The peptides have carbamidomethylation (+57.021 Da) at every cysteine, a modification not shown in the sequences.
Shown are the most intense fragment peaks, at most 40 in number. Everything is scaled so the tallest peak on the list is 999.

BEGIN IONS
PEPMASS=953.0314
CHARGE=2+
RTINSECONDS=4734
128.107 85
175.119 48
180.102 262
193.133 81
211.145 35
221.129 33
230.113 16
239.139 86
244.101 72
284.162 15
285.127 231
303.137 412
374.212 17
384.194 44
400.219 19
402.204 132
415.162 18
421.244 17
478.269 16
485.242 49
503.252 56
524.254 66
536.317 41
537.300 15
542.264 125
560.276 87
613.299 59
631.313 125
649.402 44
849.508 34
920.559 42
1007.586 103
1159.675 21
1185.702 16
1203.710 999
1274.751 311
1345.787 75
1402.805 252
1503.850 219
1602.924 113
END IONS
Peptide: [+42.0106]-LM[+15.9949]VTGAAPVSATVLTFLR - 85%
Modifications: acetylation on the N-terminus and oxidation on M2
Elemental formula: C86H145N21O25S
Bonds covered: 12 of 17
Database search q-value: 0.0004
Residues the ladder does not order: L1-M2, P8-V9, T12-V13, T15-L17
Peak identities: 175.119 -> y1, 536.317 -> y4, 649.402 -> y5, 849.508 -> y7, 920.559 -> y8, 1007.586 -> y9, 1203.710 -> y11, 1274.751 -> y12, 1345.787 -> y13, 1402.805 -> y14, 1503.850 -> y15, 1602.924 -> y16, 303.137 -> b2, 402.204 -> b3, 503.252 -> b4, 560.276 -> b5, 631.313 -> b6, 1185.702 -> y11-H2O, 239.139 -> b2-CH4SO, 285.127 -> b2-H2O, 384.194 -> b3-H2O, 485.242 -> b4-H2O, 542.264 -> b5-H2O, 613.299 -> b6-H2O, 128.107 -> a1, 374.212 -> a3, 230.113 -> internal-TGA, 284.162 -> internal-PVS

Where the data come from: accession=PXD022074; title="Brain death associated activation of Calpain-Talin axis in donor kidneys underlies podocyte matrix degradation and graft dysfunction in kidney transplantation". Sample organism: Homo sapiens. Conditions of this sample: run type: fraction series; material: kidney cortex biopsy, pooled; fraction: gel slice 10. Proteins were subjected to digestion with trypsin. Mass spectrometer: Q Exactive HF.